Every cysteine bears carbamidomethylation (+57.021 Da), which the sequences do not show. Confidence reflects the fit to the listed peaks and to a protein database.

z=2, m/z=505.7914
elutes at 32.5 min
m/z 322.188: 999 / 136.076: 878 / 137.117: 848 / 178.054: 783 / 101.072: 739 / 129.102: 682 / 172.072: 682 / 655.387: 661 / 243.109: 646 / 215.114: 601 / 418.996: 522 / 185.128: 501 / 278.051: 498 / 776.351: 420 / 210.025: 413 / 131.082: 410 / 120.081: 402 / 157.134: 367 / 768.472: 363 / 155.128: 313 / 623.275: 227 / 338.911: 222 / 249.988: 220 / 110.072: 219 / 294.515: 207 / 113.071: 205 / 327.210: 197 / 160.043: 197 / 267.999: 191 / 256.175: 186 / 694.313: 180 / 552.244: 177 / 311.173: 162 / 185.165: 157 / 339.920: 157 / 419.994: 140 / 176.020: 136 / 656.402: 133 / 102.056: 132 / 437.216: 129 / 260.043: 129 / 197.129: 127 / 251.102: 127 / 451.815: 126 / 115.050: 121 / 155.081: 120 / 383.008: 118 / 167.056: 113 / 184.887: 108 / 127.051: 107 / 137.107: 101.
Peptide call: GGGALSAVAATK[Label:13C(6)15N(2)]
Chance of being right: 99%
Runners-up: -
Mass error: +3.4 ppm; Bond coverage: 7 of 11; From protein: Signal recognition particle subunit SRP54 (SRP54, P61011); Position in protein: 256-267; Stretches of unproven order: S6-A9
Assignments:
b2	115.050
y1-H2O	137.117
y1	155.128
b3	172.072
a4	215.114
b4	243.109
y2	256.175
y3	327.210
y7	655.387
y8	768.472

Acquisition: Sample details: organism: Homo sapiens; hepatitis C virus; strain: Huh7.5; material: cell lysate streptavidin pull-down; extract: biotinylated proteins, streptavidin enrichment, in-gel trypsin digest. Proteolysis was carried out with trypsin. Instrument used: Q Exactive. Fragmentation used: HCD.